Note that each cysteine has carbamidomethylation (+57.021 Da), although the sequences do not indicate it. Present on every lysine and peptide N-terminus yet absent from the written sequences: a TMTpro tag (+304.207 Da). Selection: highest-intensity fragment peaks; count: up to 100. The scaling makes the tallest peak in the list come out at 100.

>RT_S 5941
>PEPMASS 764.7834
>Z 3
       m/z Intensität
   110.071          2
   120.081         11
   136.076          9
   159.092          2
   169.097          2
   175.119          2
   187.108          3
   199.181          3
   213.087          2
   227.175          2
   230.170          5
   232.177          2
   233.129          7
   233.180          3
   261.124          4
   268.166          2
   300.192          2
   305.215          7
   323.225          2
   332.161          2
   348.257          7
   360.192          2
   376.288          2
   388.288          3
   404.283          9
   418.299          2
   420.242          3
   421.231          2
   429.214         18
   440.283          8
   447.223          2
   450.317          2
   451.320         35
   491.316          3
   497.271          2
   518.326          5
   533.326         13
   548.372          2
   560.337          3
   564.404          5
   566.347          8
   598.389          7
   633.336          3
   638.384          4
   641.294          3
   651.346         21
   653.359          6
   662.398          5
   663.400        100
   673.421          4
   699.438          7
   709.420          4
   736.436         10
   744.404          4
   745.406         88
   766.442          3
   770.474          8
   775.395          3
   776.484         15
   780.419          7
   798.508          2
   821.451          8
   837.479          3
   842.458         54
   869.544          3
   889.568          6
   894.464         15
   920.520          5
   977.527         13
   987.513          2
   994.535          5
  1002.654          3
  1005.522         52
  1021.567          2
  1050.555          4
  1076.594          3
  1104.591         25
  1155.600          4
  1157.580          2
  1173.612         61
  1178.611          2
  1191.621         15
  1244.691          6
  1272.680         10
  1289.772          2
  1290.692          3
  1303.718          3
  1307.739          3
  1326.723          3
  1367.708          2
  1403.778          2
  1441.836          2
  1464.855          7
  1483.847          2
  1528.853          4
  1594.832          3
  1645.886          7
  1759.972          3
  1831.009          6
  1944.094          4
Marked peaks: y3 (663.400) | b4 (745.406) | b8-H2O (1173.612) | b5 (842.458) | b6 (1005.522) | y1 (451.320) | b7 (1104.591) | y4 (776.484) | b8 (1191.621) | a6 (977.527) | b2 (533.326) | b9-H2O (1272.680) | Y immonium (136.076) | y2 (566.347) | internal-PY-CO (233.129) | whole tag (305.215) | y5 (889.568) | internal-PY (261.124) | internal-VS (187.108) | y6 (1002.654) | b1 (420.242) | a7 (1076.594) | b9 (1290.692) | internal-LL-CO (199.181) | internal-LL (227.175) | b10 (1403.778) | internal-PYV (360.192) | internal-SVL (300.192) | internal-PD (213.087) | b6-H2O (987.513) | internal-VS-H2O (169.097) | internal-PYVS (447.223)
Proposed sequence: DLPDPYVSVLLLPDK, 99%
Molecular formula: C95[13C]14H176N18[15N]4O30
Calculated mass: 2291.3274 Da
Precursor mass error: +0.4 ppm
Share of listed intensity explained: 64%
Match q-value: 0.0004
From protein: Extended synaptotagmin-1 (Esyt1, Q9Z1X1)
Protein positions: 988-1002
Protein's organism: Rattus norvegicus
Precursor neutral mass: 2291.328 Da
Residues the ladder does not order: P3-D4

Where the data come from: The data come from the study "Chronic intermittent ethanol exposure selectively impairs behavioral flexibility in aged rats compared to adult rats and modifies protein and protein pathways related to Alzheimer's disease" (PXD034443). Sample organism: Rattus norvegicus. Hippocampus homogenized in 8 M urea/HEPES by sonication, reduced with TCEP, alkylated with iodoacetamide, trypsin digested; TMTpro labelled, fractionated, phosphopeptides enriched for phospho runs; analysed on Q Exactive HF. Conditions of this sample: material: hippocampus; time: aged (70 weeks old at start); tmt mix: ethanol gavage and water gavage rats; fraction: 6. Protease for the digest: trypsin. The peptides were measured on Q Exactive HF.